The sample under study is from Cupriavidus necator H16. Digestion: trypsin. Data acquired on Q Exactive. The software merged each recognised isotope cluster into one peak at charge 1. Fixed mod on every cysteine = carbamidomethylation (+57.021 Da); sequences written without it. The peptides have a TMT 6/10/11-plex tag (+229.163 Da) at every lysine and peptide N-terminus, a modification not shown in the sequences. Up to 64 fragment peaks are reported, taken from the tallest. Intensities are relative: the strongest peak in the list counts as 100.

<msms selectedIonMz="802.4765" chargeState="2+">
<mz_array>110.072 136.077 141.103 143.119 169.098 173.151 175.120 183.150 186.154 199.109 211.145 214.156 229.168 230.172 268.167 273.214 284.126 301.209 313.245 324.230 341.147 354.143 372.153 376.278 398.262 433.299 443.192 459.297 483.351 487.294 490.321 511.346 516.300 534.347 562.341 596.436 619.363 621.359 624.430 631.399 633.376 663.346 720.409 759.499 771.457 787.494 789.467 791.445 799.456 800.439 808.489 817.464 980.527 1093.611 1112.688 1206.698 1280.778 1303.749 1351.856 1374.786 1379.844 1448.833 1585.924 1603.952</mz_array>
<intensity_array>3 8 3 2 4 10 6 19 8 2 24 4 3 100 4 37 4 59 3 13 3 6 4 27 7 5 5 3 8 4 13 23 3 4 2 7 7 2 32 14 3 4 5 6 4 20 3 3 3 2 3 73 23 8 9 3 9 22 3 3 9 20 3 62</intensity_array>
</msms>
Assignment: APLLYPTENK (high)
Modified residues: only the fixed ones
Formula: C69[13C]8H124N14[15N]2O20
Theoretical neutral mass: 1602.9387 Da
Precursor error: -0.2 ppm
Matched intensity: 77%
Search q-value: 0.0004
Protein: Periplasmic nitrate reductase, electron transfer subunit (napB, P39186)
Species: Cupriavidus necator
Observed mass: 1602.938 Da
Order not shown by the fragments: none
Marked peaks: Y immonium = 136.077 | int PL-CO = 183.150 | int PT = 199.109 | int PL = 211.145 | intact tag = 230.172 | a1 = 273.214 | b1 = 301.209 | int PLL = 324.230 | y1 = 376.278 | b2 = 398.262 | a3 = 483.351 | int PLLY = 487.294 | y2 = 490.321 | b3 = 511.346 | a4 = 596.436 | y3 = 619.363 | b4 = 624.430 | y4 = 720.409 | a5 = 759.499 | b5 = 787.494 | y5-H2O = 799.456 | y5-NH3 = 800.439 | y5 = 817.464 | y6 = 980.527 | y7 = 1093.611 | y8 = 1206.698 | y9 = 1303.749 | p = 1603.952